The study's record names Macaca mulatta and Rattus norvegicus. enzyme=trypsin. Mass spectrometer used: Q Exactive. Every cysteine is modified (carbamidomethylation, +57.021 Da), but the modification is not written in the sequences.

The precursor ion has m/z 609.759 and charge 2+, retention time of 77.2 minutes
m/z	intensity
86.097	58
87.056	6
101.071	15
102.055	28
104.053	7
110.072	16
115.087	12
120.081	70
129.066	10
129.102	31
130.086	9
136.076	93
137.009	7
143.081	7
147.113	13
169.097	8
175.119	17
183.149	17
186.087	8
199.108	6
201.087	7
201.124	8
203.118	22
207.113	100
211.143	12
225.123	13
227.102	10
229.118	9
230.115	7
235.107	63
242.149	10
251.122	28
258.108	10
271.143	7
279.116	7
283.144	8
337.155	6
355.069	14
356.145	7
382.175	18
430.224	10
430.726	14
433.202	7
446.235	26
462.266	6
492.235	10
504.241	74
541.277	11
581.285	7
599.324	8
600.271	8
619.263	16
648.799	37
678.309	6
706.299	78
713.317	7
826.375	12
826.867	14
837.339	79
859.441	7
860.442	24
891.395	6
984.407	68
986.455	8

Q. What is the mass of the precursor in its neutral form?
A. Neutral mass = 2 × (m/z − 1.00728) = 1217.503 Da.

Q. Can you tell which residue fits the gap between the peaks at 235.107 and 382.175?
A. The interval measures 147.068 and matches phenylalanine (F), residue mass 147.068.

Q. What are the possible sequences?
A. AYFMSDAREE (99%)

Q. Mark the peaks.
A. 207.113 a2 | 136.076 Imm-Y | 837.339 y7 | 706.299 y6 | 504.241 y4 | 120.081 Imm-F | 984.407 y8 | 235.107 b2 | 251.122 internal FM-CO | 102.055 Imm-E | 382.175 b3 | 619.263 y5 | 104.053 Imm-M | 279.116 internal FM | 433.202 y3

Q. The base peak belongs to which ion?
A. The ion observed at m/z 207.113 is a2. It represents the first 2 residues (AY), charge 1+, minus CO.

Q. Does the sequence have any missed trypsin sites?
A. 1 (after R8).

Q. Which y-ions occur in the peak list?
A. y3, y4, y5, y6, y7 and y8.